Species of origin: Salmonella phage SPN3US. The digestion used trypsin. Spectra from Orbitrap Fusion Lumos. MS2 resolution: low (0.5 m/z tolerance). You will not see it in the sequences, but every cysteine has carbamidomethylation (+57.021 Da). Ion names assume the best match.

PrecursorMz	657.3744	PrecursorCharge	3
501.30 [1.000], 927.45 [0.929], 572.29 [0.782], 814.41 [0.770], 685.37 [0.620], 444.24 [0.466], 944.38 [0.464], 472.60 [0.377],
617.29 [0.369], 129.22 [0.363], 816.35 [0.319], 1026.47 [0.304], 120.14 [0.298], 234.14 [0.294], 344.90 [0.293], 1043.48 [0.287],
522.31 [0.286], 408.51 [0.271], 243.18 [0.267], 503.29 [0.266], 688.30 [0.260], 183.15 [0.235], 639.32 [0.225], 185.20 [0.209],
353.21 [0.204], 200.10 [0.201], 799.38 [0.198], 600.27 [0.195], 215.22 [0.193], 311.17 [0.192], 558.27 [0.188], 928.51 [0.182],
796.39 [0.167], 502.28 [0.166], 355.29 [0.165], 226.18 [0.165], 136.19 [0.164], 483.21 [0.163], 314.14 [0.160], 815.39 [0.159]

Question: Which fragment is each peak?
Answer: 234.14: y2 +SK; 444.24: y4 +PL; 501.30: y5 +G; 572.29: y6 +A; 685.37: y7 +L; 814.41: y8 +E; 927.45: y9 +I; 1026.47: y10 +V; 243.18: b2 +KN; 503.29: b4 +FI; 617.29: b5 +N; 688.30: b6 +A; 344.90: b6++; 816.35: b7 +Q; 944.38: b8 +Q; 472.60: b8++; 1043.48: b9 +V; 522.31: b9++; 483.21: y5-H2O; 796.39: y8-H2O; 600.27: b5-NH3; 799.38: b7-NH3; 120.14: imm F; 502.28: y5 isotope; 815.39: y8 isotope; 928.51: y9 isotope

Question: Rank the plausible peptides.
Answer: KNFINAQQVIELAGPLSK, probability 0.99

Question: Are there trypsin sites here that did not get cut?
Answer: Cleavage did not occur after K1; the total is 1.

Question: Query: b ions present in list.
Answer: b2, b4, b5, b6, b7, b8 and b9.